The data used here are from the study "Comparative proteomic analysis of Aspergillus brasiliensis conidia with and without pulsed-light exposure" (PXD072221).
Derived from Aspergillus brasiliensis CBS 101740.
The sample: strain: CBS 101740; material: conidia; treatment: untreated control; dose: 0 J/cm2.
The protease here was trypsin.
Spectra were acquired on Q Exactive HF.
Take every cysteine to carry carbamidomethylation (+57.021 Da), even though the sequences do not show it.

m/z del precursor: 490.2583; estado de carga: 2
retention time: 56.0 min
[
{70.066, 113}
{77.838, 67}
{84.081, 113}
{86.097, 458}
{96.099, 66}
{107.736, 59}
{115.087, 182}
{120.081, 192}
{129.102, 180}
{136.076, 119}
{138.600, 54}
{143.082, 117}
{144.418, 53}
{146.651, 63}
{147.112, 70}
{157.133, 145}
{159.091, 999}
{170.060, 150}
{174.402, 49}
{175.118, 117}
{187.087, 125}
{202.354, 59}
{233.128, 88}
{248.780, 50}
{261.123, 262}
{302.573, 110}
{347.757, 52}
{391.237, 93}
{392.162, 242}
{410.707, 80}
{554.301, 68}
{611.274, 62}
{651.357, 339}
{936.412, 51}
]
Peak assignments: 147.112 is y1 | 391.237 is y3 | 554.301 is y4 | 651.357 is y5 | 143.082 is b2 | 129.102 is y1-H2O | 410.707 is y6-NH3++ | 115.087 is a2 | 233.128 is internal PY-CO | 261.123 is internal PY | 392.162 is internal PYM | 70.066 is imm P | 84.081 is imm K-NH3 | 86.097 is imm L/I | 136.076 is imm Y | 159.091 is imm W
Sequence: AAWPYMLK
ID confidence: 0.98
Backbone bonds with an ion: 5 of 7; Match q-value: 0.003; Protein's organism: Aspergillus brasiliensis; Stretches of unproven order: M6-L7